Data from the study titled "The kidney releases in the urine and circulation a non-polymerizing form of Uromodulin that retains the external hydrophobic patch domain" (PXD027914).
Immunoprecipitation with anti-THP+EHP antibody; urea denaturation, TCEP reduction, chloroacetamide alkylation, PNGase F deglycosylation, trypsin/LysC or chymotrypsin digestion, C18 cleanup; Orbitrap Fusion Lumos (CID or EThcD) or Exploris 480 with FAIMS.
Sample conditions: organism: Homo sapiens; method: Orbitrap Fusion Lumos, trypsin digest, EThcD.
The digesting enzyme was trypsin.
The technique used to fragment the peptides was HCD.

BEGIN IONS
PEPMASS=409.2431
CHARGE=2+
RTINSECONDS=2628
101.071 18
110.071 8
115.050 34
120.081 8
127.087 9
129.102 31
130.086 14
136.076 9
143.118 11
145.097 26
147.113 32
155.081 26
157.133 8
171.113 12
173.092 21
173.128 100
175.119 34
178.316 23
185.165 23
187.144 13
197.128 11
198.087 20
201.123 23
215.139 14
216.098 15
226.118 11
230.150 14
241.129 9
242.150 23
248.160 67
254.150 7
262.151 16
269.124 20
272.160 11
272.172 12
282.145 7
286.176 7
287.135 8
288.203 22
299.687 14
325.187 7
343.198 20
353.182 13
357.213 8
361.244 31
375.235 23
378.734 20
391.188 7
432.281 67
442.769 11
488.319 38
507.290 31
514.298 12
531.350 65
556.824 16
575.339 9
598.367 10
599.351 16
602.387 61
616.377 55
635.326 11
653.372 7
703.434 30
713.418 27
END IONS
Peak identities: 147.113 = y1, 248.160 = y2, 361.244 = y3, 432.281 = y4, 531.350 = y5, 602.387 = y6, 703.434 = y7, 115.050 = b1, 216.098 = b2, 287.135 = b3, 129.102 = y1-H2O, 130.086 = y1-NH3, 230.150 = y2-H2O, 198.087 = b2-H2O, 269.124 = b3-H2O, 242.150 = int AVA, 254.150 = int TAV-H2O, 272.160 = int TAV, 286.176 = int AIT, 343.198 = int TAVA
Rank 1: (carb)-ATAVAITK [85%] / other [15%]
Modifications: carbamylation on the N-terminus | Explained intensity: 42% | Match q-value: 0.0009 | Stretches of unproven order: none